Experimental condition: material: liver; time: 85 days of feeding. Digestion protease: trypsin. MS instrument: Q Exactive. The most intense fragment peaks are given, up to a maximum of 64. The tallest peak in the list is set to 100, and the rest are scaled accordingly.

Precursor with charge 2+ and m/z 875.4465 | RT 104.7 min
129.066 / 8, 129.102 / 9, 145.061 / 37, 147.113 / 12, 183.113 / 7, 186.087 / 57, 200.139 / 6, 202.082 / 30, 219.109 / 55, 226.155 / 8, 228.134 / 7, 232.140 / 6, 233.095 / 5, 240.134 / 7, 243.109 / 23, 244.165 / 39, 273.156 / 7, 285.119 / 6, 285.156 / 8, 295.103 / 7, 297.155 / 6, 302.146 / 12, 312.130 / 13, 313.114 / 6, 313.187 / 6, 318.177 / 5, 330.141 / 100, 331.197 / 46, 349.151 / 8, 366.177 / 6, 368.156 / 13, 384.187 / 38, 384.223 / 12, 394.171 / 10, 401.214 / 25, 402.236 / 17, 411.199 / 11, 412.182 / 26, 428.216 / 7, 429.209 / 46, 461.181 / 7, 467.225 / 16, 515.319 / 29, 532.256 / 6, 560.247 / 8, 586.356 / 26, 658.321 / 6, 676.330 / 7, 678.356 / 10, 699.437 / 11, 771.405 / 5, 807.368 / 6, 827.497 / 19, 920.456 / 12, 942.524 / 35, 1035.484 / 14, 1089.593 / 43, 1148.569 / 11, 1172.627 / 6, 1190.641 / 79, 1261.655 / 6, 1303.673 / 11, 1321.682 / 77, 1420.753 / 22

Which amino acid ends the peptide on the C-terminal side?
Lysine, i.e. K.

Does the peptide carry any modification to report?
None.

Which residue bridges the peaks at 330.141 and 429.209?
Gap 99.068: valine (V), residue mass 99.068.

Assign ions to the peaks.
m/z 129.10: y1-H2O+
m/z 145.06: b2+
m/z 147.11: y1+
m/z 186.09: int. GQ
m/z 200.14: int. QV-CO
m/z 202.08: b3+
m/z 226.16: y2-H2O+
m/z 228.13: int. QV
m/z 233.10: int. MT
m/z 243.11: int. GGQ
m/z 244.17: y2+
m/z 285.16: int. GQV
m/z 302.15: a4+
m/z 312.13: b4-H2O+
m/z 313.11: b4-NH3+
m/z 313.19: y3-H2O+
m/z 330.14: b4+
m/z 331.20: y3+
m/z 384.22: y4-H2O+
m/z 401.21: a5+
m/z 402.24: y4+
m/z 411.20: b5-H2O+
m/z 412.18: b5-NH3+
m/z 428.22: int. DQLA
m/z 429.21: b5+
m/z 515.32: y5+
m/z 532.26: a6+
m/z 560.25: b6+
m/z 586.36: y6+
m/z 699.44: y7+
m/z 827.50: y8+
m/z 942.52: y9+
m/z 1089.59: y10+
m/z 1172.63: y11-H2O+
m/z 1190.64: y11+
m/z 1303.67: y12-H2O+
m/z 1321.68: y12+
m/z 1420.75: y13+

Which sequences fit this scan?
SGGQVMTFDQLALASPK
Estimated confidence: confident, 99%